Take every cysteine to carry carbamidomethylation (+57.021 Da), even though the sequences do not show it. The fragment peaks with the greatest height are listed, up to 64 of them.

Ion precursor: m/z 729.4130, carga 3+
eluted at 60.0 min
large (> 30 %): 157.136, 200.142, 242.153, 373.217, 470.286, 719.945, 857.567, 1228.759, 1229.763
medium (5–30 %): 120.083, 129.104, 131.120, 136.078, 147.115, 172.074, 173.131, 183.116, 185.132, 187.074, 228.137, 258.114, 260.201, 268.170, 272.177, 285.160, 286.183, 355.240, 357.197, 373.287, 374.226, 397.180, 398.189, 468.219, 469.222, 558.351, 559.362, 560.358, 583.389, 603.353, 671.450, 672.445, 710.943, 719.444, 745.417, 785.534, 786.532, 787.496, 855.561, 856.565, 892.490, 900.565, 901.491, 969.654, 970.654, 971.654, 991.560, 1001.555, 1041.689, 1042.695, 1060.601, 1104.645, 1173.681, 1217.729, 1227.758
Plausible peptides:
* AITVNSSELEEIIALAQEKK: 90%
Precursor error: +15.1 ppm
Explained intensity: 16%
Bond coverage: 6 of 19
Precursor neutral mass: 2185.217 Da
Order taken from the database: A1-I2, N5-I12, I13-L15, A16-K19
Labelled peaks: [(157.136, "a2"), (185.132, "b2"), (892.490, "y16-H2O²⁺"), (901.491, "y16²⁺"), (1001.555, "y18²⁺"), (268.170, "b3-H2O"), (286.183, "b3"), (900.565, "y8"), (603.353, "y5"), (147.115, "y1"), (129.104, "y1-H2O")]
Likely interfering peptide: LQILVFSATIPEK/2 at m/z 729.94, with b2 242.153, b3 355.240, y3 373.217, y7 745.417, y9 991.560, y10 1104.645, y11 1217.729

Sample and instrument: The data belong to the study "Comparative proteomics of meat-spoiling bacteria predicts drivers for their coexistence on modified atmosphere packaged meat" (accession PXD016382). Sample conditions: material: bacterial cells; medium: meat simulation medium; time: exponential growth phase. For digestion, trypsin was used. Recorded with HCD fragmentation (instrument: Q Exactive HF-X).